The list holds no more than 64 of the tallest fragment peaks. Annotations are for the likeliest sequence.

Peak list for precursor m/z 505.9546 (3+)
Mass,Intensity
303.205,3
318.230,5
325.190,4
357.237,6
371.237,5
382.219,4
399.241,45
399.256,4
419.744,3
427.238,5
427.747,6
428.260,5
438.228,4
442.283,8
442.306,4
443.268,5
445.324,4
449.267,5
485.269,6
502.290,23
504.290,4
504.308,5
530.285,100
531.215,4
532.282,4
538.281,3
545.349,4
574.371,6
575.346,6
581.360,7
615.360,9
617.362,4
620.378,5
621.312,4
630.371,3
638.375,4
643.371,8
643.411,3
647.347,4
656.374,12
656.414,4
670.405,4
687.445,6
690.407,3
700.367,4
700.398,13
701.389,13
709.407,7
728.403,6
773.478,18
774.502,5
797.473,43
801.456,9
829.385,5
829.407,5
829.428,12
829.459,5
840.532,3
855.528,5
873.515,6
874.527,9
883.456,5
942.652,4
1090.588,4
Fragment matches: 371.237 a3 | 382.219 b3-NH3 | 399.241 b3 | 428.260 y8-H2O(2+) | 445.324 y4 | 502.290 a4 | 530.285 b4 | 574.371 y5 | 643.371 b5 | 687.445 y6 | 700.398 b6 | 829.428 b7 | 873.515 y8
Ranked matches:
1. RIEMIGELEKVAK | 90%
Modified residues: none; Error: -4.7 ppm; Intensity explained: 43%; Cleavages seen: 7 of 12; Measured neutral mass: 1514.842 Da; Residues whose order the peaks leave open: R1-E3, K10-K13

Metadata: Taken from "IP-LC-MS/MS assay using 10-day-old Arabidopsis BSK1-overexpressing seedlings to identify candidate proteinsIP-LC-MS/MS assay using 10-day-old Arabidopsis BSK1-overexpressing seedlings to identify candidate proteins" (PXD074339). The sample was sourced from Arabidopsis thaliana. The sample: material: seedlings; time: 10 days; extract: anti-GFP immunoprecipitation. The peptides result from digestion with trypsin. Acquired on timsTOF Pro with CID.